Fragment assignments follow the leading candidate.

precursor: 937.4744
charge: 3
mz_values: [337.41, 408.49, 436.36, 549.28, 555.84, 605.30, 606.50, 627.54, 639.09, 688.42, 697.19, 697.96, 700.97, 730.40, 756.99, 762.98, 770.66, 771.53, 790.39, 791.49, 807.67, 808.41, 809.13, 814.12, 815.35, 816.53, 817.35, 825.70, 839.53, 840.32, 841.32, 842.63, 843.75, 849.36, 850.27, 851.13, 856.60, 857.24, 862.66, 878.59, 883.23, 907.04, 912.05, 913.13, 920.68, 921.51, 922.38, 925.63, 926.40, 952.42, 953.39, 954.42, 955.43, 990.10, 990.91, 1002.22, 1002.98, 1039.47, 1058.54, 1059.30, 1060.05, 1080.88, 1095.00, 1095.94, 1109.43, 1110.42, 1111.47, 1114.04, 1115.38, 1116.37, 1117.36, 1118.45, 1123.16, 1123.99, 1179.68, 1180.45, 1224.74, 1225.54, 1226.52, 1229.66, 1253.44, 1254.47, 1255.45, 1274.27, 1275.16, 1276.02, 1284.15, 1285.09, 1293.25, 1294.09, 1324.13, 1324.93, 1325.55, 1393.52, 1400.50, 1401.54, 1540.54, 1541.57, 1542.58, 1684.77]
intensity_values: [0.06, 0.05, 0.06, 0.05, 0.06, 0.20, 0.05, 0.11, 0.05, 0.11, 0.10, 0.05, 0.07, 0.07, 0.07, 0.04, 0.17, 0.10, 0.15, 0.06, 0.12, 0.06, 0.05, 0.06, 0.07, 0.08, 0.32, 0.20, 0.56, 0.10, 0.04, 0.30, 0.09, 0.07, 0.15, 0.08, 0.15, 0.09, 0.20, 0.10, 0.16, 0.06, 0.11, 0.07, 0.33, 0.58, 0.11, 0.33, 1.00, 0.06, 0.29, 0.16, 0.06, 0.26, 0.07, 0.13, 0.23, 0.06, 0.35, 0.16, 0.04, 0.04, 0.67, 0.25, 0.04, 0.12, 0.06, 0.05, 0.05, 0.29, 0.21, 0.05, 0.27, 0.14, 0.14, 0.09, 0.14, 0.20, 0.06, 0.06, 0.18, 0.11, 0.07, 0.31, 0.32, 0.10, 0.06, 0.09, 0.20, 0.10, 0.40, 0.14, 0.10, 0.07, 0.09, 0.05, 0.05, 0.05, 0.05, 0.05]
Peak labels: 605.30 = y(5), 790.39 = y(7), 953.39 = y(8), 1116.37 = y(9), 1253.44 = y(10), 627.54 = y(10)++, 1400.50 = y(11), 700.97 = y(11)++, 842.63 = y(14)++, 921.51 = y(16)++, 990.10 = y(17)++, 1058.54 = y(18)++, 1123.16 = y(19)++, 1179.68 = y(20)++, 1293.25 = y(22)++, 862.66 = y(22)+++, 1114.04 = y(19)-H2O++, 1284.15 = y(22)-H2O++, 549.28 = b(5)-NH3, 815.35 = b(7)-NH3, 952.42 = b(8)-NH3, 1109.43 = b(10)-H2O, 1110.42 = b(10)-NH3, 1393.52 = b(13)-NH3, 1274.27 = b(22)-H2O++, 1095.00 = b(19)-NH3++ or b(19)-H2O++, 1324.13 = b(23)-NH3++ or b(23)-H2O++, 791.49 = y(7) M+1, 954.42 = y(8) M+1, 1111.47 = b(10)-NH3 M+1, 1117.36 = y(9) M+1, 1254.47 = y(10) M+1, 1401.54 = y(11) M+1
First choice: QPQVLEHHSAPSVFHYYGQPYVVK
Certainty: secure
Modifications: none; Calculated mass: 2809.3976 Da; Protein match: Cuticular protein (BEMITA_LOCUS8141, A0A9P0F2L7); Order not shown by the fragments: Q1-P2, Q3-V4, S9-A10, P11-V13, G18-Q19, P20-K24

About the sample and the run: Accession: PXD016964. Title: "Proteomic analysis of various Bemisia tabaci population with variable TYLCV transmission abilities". Sample source (organism): Bemisia tabaci. Recorded for this sample: material: whole adult insects; medium: cotton seedlings. Enzyme used for proteolysis: trypsin. The instrument in this experiment was LTQ Orbitrap Velos. MS2 resolution: low (0.5 m/z tolerance).